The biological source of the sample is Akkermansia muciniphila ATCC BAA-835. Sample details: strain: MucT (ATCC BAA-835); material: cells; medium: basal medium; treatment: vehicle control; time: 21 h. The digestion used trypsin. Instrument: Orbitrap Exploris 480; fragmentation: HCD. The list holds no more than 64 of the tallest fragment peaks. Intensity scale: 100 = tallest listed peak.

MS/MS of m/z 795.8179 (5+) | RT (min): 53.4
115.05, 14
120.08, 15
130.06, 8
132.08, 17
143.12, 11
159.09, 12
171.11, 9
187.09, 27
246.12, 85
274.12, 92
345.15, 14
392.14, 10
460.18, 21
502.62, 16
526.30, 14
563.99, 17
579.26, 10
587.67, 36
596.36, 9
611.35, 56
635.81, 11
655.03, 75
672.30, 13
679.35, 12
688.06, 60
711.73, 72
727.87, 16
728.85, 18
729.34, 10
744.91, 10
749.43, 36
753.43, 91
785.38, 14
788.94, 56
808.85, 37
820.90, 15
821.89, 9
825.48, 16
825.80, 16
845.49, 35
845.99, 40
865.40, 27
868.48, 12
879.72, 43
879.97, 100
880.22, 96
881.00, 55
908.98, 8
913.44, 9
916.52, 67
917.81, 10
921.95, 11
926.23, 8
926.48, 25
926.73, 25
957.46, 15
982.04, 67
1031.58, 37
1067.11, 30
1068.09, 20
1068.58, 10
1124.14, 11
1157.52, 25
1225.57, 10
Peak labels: 596.36 (y_5), 753.43 (y_13^2), 502.62 (y_13^3), 788.94 (y_14^2 +A), 526.30 (y_14^3), 845.49 (y_15^2 +L), 563.99 (y_15^3), 881.00 (y_16^2 +A), 587.67 (y_16^3), 916.52 (y_17^2 +A), 611.35 (y_17^3), 982.04 (y_18^2 +M), 655.03 (y_18^3), 1031.58 (y_19^2 +V), 688.06 (y_19^3), 1067.11 (y_20^2 +A), 711.73 (y_20^3), 749.43 (y_21^3 +L), 868.48 (y_24^3 +EDL), 274.12 (b_2 +SW), 345.15 (b_3 +A), 460.18 (b_4 +D), 1225.57 (b_11), 808.85 (b_14^2 +FED), 865.40 (b_15^2 +L), 957.46 (b_17^2 +LA), 744.91 (y_13-NH3^2), 246.12 (a_2), 143.12 (internal-AV-CO), 171.11 (internal-AV), 392.14 (internal-FED), 679.35 (internal-PRPEQA), 120.08 (Imm-F), 159.09 (Imm-W), 845.99 (y_15^2+i)
Likeliest peptide: SWADPRPEQASFEDLLAVMAALAPGHRFTLTPARPR (confidence 90%)
Modifications: none
Calculated mass: 3974.0374 Da
Precursor error: +4.0 ppm
Share of listed intensity explained: 67%
Bonds covered: 16 of 35
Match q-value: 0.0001
Protein match: Phenylalanine--tRNA ligase beta subunit (pheT, B2UP38)
Protein positions: 647-682
Protein's organism: Akkermansia muciniphila
Neutral mass: 3974.053 Da